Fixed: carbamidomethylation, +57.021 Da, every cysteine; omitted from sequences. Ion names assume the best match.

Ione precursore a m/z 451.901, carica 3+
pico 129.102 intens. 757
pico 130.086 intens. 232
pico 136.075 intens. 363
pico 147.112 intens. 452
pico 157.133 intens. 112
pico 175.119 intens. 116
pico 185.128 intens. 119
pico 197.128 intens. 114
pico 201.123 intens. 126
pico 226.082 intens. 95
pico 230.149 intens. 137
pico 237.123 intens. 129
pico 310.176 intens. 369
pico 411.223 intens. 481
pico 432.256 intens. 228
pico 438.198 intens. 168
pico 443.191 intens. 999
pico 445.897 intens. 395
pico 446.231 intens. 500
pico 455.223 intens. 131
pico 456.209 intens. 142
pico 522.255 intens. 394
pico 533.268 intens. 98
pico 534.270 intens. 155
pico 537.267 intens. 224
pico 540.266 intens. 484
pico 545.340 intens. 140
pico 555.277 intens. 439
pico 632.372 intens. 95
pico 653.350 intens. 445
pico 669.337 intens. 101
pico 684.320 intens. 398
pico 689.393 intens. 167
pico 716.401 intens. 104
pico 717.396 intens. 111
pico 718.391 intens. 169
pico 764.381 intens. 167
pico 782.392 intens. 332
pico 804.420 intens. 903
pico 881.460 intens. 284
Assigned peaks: 129.102 [y1-H2O], 130.086 [y1-NH3], 136.075 [immonium Y], 147.112 [y1], 226.082 [b2-H2O], 230.149 [internal TK], 237.123 [b4++], 310.176 [y2], 411.223 [y3], 445.897 [precursor-H2O+++], 446.231 [precursor-H2O+++ M+1], 455.223 [b4-H2O], 456.209 [b4-NH3], 522.255 [y4-H2O], 540.266 [y4], 555.277 [b5-NH3], 653.350 [y5], 684.320 [b6-NH3], 764.381 [y6-H2O], 782.392 [y6], 881.460 [y7]
Peptide call: QDTKVELETYK [firm]
Mods: none
Formula: C59H96N14O22
Calculated monoisotopic mass: 1352.6824 Da
Matched intensity: 63%
Cleavages seen: 7 of 10
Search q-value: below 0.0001
Protein match: RUN and FYVE domain-containing protein 1 (RUFY1, Q96T51)
Residues: 380-390
Taxon: Homo sapiens
Order not shown by the fragments: Q1-K4

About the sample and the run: Origin (species): Homo sapiens. Conditions of this sample: strain: U2OS; material: cells; genotype: overexpression of TMEM55B-GFP; extract: GFP immunoprecipitation, gel bands. The digestion used trypsin. Setup: Orbitrap Fusion Lumos, HCD.